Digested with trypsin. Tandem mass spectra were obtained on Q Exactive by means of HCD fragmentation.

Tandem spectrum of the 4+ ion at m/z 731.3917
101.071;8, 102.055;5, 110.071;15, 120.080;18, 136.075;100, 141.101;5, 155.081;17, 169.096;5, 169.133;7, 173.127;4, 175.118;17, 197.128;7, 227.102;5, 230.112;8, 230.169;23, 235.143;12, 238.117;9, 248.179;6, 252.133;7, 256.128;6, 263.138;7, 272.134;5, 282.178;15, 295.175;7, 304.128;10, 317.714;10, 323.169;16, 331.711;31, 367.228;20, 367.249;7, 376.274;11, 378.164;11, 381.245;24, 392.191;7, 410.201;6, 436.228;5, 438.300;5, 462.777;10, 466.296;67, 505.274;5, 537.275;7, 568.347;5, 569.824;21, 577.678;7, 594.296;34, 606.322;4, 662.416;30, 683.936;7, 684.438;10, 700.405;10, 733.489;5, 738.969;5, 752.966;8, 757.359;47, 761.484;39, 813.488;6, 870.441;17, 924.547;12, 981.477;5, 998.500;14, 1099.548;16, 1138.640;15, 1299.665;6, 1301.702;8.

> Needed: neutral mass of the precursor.
The m/z less the proton mass (1.00728), all multiplied by 4, is 2921.538 Da.

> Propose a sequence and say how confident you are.
(tmt)-HVPVVYVDYPGPASLTQIYGTFNR
Posterior probability: 99%

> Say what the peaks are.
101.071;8 Q immonium, 102.055;5 ?, 110.071;15 H immonium, 120.080;18 F immonium, 136.075;100 Y immonium, 141.101;5 int. PA-CO, 155.081;17 int. PG, 169.096;5 int. PA, 169.133;7 int. VP-CO, 173.127;4 ?, 175.118;17 y1, 197.128;7 int. VP, 227.102;5 ?, 230.112;8 int. TQ, 230.169;23 whole tag, 235.143;12 int. VY-CO, 238.117;9 int. PAS-H2O, 248.179;6 ?, 252.133;7 int. PGP, 256.128;6 int. PAS, 263.138;7 int. VY, 272.134;5 y2-NH3, 282.178;15 b3^2, 295.175;7 ?, 304.128;10 ?, 317.714;10 ?, 323.169;16 int. PGPA, 331.711;31 b4^2, 367.228;20 b1, 367.249;7 ?, 376.274;11 ?, 378.164;11 int. YVD, 381.245;24 b5^2, 392.191;7 ?, 410.201;6 int. PGPAS, 436.228;5 y3, 438.300;5 a2, 462.777;10 b6^2, 466.296;67 b2, 505.274;5 ?, 537.275;7 y4, 568.347;5 ?, 569.824;21 b8^2, 577.678;7 ?, 594.296;34 y5, 606.322;4 ?, 662.416;30 b4, 683.936;7 ?, 684.438;10 ?, 700.405;10 ?, 733.489;5 a5, 738.969;5 ?, 752.966;8 ?, 757.359;47 y6, 761.484;39 b5, 813.488;6 ?, 870.441;17 y7, 924.547;12 b6, 981.477;5 y8-NH3, 998.500;14 y8, 1099.548;16 y9, 1138.640;15 b8, 1299.665;6 y11, 1301.702;8 b9.

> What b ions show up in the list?
b1, b2, b3, b4, b5, b6, b8 and b9.

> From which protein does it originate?
Cytoplasmic dynein 1 heavy chain 1 (DYNC1H1, Q14204), residues 2730 to 2753.

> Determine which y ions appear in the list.
y1, y3, y4, y5, y6, y7, y8, y9 and y11.

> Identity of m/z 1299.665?
The annotation at m/z 1299.665 is y11, which stands for the last 11 residues (SLTQIYGTFNR), charge 1+.